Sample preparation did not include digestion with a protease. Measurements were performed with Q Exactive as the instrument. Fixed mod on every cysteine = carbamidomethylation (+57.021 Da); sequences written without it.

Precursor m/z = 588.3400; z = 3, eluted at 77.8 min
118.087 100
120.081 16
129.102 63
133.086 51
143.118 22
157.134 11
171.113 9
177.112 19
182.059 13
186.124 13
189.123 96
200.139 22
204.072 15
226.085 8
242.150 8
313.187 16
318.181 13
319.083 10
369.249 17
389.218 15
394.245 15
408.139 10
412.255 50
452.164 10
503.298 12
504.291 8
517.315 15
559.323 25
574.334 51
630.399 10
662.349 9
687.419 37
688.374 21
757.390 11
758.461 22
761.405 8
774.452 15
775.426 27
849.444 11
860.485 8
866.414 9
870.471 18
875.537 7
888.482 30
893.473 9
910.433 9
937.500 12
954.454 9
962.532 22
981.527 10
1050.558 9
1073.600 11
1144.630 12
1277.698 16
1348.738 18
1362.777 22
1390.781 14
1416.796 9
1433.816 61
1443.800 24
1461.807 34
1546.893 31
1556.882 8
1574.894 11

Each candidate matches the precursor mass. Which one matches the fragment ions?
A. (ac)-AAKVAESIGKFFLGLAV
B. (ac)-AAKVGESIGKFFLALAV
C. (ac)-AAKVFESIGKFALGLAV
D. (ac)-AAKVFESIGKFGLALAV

Option D. Count the b and y ions that match: 8 for A, 8 for B, 11 for C and 13 for D.

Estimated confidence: very high
Fragment assignments: 118.09 -> y1 | 120.08 -> immonium F | 171.11 -> y2-H2O | 186.12 -> internal GK | 189.12 -> y2 | 200.14 -> internal AK | 242.15 -> internal GLA | 313.19 -> b3 | 318.18 -> internal FGL | 369.25 -> internal LALA | 389.22 -> internal FGLA | 394.25 -> b4-H2O | 412.26 -> b4 | 559.32 -> b5 | 688.37 -> b6 | 757.39 -> b7-H2O | 860.49 -> a8 | 870.47 -> b8-H2O | 875.54 -> y9 | 888.48 -> b8 | 1073.60 -> b10 | 1277.70 -> b12 | 1362.78 -> a13 | 1390.78 -> b13 | 1433.82 -> y14-NH3 | 1443.80 -> b14-H2O | 1461.81 -> b14 | 1546.89 -> a15 | 1556.88 -> b15-H2O | 1574.89 -> b15